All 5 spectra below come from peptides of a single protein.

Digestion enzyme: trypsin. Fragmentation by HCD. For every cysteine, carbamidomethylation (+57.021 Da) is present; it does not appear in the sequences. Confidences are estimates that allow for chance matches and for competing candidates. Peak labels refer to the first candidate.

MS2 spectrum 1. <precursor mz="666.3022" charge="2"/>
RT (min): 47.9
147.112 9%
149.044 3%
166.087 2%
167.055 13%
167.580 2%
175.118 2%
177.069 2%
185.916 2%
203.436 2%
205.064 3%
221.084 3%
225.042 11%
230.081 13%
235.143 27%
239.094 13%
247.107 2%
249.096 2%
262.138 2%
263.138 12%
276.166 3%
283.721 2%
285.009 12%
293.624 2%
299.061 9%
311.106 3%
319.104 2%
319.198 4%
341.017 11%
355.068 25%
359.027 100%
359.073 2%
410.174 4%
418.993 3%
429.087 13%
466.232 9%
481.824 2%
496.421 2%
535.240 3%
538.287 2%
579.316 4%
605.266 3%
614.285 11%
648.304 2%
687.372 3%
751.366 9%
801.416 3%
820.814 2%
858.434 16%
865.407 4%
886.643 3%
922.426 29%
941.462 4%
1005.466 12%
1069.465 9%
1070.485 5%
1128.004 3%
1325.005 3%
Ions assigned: y1 (147.11), a2 (235.14), b2 (263.14), int. M(+15.99)GN (319.10), y3 (319.20), b3 (410.17), y4 (466.23), y10++ (535.24), y5 (579.32), y7 (751.37), y9-CH4SO (858.43), y8 (865.41), y9 (922.43), y10-CH4SO (1005.47), y10 (1069.47)
Candidates, best first:
1) VYM(+15.99)GNGDIM(+15.99)TAK (prob. 90%)
2) VYM(+15.99)GNGDIMTSK (prob. 5%)
The fragments do not clearly separate these candidates.

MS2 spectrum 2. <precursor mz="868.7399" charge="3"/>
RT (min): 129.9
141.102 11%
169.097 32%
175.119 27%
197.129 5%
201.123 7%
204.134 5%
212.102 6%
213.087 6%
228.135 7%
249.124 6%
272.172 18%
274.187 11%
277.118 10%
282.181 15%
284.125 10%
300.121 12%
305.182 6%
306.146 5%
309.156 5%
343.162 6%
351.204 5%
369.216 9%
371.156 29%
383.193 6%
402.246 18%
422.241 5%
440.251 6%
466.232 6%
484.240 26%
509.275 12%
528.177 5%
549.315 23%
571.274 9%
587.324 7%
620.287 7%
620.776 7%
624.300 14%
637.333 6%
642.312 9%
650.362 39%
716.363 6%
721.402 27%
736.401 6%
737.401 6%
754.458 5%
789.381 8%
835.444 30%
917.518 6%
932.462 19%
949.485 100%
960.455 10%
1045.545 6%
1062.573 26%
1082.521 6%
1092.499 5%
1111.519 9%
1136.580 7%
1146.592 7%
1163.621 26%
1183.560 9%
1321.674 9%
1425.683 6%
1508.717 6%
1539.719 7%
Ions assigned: int. PA-CO (141.10), int. PA (169.10), y1 (175.12), int. LS (201.12), int. DP (213.09), int. IN (228.14), int. TF (249.12), y2 (274.19), int. FE (277.12), int. PAL (282.18), int. DPA (284.13), b3 (300.12), int. SAF (306.15), a4 (343.16), int. PALS (369.22), b4 (371.16), y3 (402.25), int. PALSA (440.25), b5-H2O (466.23), b5 (484.24), y4 (549.32), b6 (571.27), int. PALSAF (587.32), b7-H2O (624.30), b7 (642.31), y5 (650.36), y6 (721.40), b8 (789.38), y7 (835.44), y8-NH3 (932.46), y8 (949.49), y9-NH3 (1045.55), y9 (1062.57), y10-NH3 (1146.59), y10 (1163.62), y13 (1539.72)
Candidates, best first:
1) SDPALSAFEFDNM(+15.99)TINNATFQVR (prob. 99%)

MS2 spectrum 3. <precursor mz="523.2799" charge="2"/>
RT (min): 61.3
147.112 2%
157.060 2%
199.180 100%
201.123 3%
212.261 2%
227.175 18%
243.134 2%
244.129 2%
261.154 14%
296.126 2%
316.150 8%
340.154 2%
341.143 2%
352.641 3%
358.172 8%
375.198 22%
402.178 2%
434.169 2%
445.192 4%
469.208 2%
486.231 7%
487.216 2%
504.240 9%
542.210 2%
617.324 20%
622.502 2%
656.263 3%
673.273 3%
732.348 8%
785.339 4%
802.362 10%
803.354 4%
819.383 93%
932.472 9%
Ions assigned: y1 (147.11), a2 (199.18), int. IS (201.12), b2 (227.18), int. LE (243.13), y2-NH3 (244.13), y2 (261.15), int. ISD (316.15), y3-NH3 (358.17), y3 (375.20), int. SDLE (445.19), y4-H2O (486.23), y4-NH3 (487.22), y4 (504.24), y5 (617.32), y6 (732.35), y7-NH3 (802.36), y7 (819.38), y8 (932.47)
Candidates, best first:
1) LISDLENNK (prob. 99%)

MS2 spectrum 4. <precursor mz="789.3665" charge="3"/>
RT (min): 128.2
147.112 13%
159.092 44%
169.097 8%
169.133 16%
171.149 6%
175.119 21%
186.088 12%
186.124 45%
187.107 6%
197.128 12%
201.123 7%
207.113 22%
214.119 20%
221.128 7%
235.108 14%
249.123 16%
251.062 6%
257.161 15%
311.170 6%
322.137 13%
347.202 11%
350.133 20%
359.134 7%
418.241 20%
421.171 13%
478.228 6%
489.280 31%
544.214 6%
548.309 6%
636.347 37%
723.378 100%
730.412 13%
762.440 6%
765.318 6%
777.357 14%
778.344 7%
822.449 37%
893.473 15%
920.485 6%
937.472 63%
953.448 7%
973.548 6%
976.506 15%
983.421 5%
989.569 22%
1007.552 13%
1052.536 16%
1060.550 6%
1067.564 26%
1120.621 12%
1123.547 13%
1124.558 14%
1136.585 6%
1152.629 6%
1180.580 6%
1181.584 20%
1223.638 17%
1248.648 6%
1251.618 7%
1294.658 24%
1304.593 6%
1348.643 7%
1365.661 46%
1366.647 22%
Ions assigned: immonium W (159.09), int. VS-H2O (169.10), y1 (175.12), int. GGA (186.09), int. VS (187.11), a2 (207.11), b2 (235.11), int. YGT (322.14), y3 (347.20), int. GWD (359.13), y4 (418.24), y5 (489.28), y6 (636.35), y7 (723.38), b8-H2O (765.32), y8 (822.45), y9 (937.47), b10-H2O (983.42), y10 (1123.55), y10 isotope (1124.56), y11 (1180.58), y12 (1251.62), y14-NH3 (1348.64), y14 (1365.66)
Candidates, best first:
1) AYGTMTSAAFGGAGWDVSFAATAR (prob. 99%)

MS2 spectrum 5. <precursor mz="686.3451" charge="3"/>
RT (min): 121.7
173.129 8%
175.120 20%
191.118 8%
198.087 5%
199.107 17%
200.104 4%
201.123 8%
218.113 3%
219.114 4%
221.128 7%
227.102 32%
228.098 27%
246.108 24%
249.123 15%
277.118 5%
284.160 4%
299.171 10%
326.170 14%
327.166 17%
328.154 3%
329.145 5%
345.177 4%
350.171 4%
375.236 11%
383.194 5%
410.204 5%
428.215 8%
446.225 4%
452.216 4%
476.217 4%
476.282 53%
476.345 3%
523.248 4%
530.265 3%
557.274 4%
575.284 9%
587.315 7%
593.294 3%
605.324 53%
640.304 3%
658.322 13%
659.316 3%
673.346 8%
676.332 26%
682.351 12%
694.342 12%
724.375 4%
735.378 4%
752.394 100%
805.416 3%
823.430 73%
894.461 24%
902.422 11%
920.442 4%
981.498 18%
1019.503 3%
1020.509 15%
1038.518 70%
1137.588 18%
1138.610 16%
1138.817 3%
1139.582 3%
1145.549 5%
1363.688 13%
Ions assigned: int. TV-CO (173.13), y1 (175.12), int. AF-CO (191.12), int. TP (199.11), int. TV (201.12), a3 (218.11), int. AF (219.11), int. TF-CO (221.13), int. PE (227.10), b3-H2O (228.10), b3 (246.11), int. TF (249.12), int. FE (277.12), int. PEV (326.17), b4-H2O (327.17), b4 (345.18), int. TFT (350.17), y3 (375.24), int. PEVG (383.19), b5-H2O (428.22), b5 (446.23), y4 (476.28), b6-H2O (575.28), y5-H2O (587.32), b6 (593.29), y5 (605.32), y13-H2O++ (673.35), b7-H2O (676.33), y13++ (682.35), b7 (694.34), y6 (752.39), y7-H2O (805.42), y7 (823.43), y8 (894.46), b9-H2O (902.42), b9 (920.44), y9 (981.50), b10 (1019.50), y10-H2O (1020.51), y10 (1038.52), y11 (1137.59), b12-H2O (1145.55), y13 (1363.69)
Candidates, best first:
1) SGTVTFTPEVGSAAFETSLR (prob. 99%)

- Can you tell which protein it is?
  Uncharacterized protein (Bd2212, Q6ML11, Bdellovibrio bacteriovorus).

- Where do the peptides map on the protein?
  VYMGNGDIMTAK (311-322), SGTVTFTPEVGSAAFETSLR (472-491), LISDLENNK (617-625), AYGTMTSAAFGGAGWDVSFAATAR (773-796), SDPALSAFEFDNMTINNATFQVR (811-833).

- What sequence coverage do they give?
  Of 995 residues, they cover 88 (9%).